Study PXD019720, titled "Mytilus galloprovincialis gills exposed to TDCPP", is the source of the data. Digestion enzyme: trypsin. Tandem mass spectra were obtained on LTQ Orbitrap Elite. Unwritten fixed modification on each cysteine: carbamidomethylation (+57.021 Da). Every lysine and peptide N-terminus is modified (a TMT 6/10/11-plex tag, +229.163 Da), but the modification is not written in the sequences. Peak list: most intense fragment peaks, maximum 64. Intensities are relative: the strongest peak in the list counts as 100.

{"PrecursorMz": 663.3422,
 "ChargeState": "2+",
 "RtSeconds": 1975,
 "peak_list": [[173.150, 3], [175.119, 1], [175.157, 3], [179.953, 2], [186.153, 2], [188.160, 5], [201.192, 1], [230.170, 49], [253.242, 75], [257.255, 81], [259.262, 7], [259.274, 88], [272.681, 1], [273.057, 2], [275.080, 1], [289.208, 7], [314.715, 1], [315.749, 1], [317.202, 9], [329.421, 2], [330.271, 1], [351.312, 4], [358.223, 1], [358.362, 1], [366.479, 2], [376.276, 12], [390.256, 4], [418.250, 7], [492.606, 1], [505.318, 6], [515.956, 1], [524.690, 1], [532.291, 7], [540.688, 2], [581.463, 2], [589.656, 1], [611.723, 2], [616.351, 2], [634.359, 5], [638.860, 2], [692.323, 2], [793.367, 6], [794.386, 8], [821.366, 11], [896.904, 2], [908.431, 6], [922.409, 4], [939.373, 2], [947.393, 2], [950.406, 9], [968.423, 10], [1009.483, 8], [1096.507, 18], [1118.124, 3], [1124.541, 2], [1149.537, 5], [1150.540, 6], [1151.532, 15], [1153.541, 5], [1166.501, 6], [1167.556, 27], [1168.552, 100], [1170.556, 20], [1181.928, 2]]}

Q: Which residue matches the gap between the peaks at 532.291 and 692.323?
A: Gap 160.032: cysteine (C) with carbamidomethylation, residue mass 160.031.

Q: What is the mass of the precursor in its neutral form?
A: The expression (m/z − 1.00728) × 2 evaluates to 1324.670 Da.

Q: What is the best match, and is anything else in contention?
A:
1. STNCEEK, 0.99

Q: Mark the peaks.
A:
230.170 whole tag
289.208 a1
317.202 b1
376.276 y1
390.256 a2
418.250 b2
505.318 y2
532.291 b3
616.351 y3-H2O
634.359 y3
692.323 b4
793.367 a5
794.386 y4
821.366 b5
908.431 y5
922.409 a6
950.406 b6
1009.483 y6

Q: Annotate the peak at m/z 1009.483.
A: The ion y6 gives the peak at m/z 1009.483; it corresponds to the last 6 residues (TNCEEK), charge 1+.